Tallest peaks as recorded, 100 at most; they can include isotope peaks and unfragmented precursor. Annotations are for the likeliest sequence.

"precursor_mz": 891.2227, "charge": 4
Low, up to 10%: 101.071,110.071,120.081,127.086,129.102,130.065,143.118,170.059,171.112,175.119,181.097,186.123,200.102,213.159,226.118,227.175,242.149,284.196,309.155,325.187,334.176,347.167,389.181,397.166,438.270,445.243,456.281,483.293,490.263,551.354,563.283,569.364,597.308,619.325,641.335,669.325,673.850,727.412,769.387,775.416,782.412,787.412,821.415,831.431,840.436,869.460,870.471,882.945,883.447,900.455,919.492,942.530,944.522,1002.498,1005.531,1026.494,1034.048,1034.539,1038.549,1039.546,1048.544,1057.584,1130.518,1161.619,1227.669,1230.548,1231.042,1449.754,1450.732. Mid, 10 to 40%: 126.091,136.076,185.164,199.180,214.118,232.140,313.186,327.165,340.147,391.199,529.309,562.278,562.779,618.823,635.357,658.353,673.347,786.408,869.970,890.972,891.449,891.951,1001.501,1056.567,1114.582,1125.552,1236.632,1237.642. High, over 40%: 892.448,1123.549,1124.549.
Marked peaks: y1 175.119, y2 232.140, y3 347.167, y5 597.308, y7 769.387, y8 840.436, y10 1026.494, y11 1123.549, y11++ 562.278, y12 1236.632, y12++ 618.823, y14 1449.754, y19++ 1005.531, b2 227.175, b3 284.196, b5 456.281, b6 569.364, b10 942.530, b11 1056.567, b5-H2O 438.270, b6-H2O 551.354, b11-H2O 1038.549, b11-NH3 1039.546, b21-NH3++ 1048.544, a2 199.180, int IG 171.112, int VI-CO 185.164, int VN-CO 186.123, int VI 213.159, int VN 214.118, int QL 242.149, int PTQ-H2O 309.155, int VNV 313.186, int PTQ 327.165, int YK[Acetyl] 334.176, int GYK[Acetyl] 391.199, int K[Acetyl]VNV 483.293, int GYK[Acetyl]V 490.263, imm Q 101.071, imm H 110.071, imm K(ac)-NH3 126.091, imm Y 136.076, imm K(ac) 143.118, y11++ 13C 562.779, y11++ 13C2 563.283, y12++ 13C 619.325, y11 13C 1124.549, y11 13C2 1125.552, y12 13C 1237.642
Plausible peptides:
* LIGATLSNTANPTQLGAGYK[Acetyl]VNVIPGEATAHIDGR	firm, 99%
Theoretical neutral mass: 3560.8587 Da
Precursor error: +0.8 ppm
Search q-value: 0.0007
Protein: Peptidase (SCO1676, Q9AD91)
Residues: 289-323
Order not shown by the fragments: A4-T5, S7-A10, P12-G16, A17-V21, N22-V23, G26-E27, T29-A30, H31-I32

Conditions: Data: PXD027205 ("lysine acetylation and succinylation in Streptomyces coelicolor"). Sample: Streptomyces coelicolor. Recorded for this sample: strain: M145; material: mycelium cells; medium: TSB with 50 mM glucose; time: log phase, 2 days. The protease used was trypsin. Instrument: Q Exactive HF-X, HCD.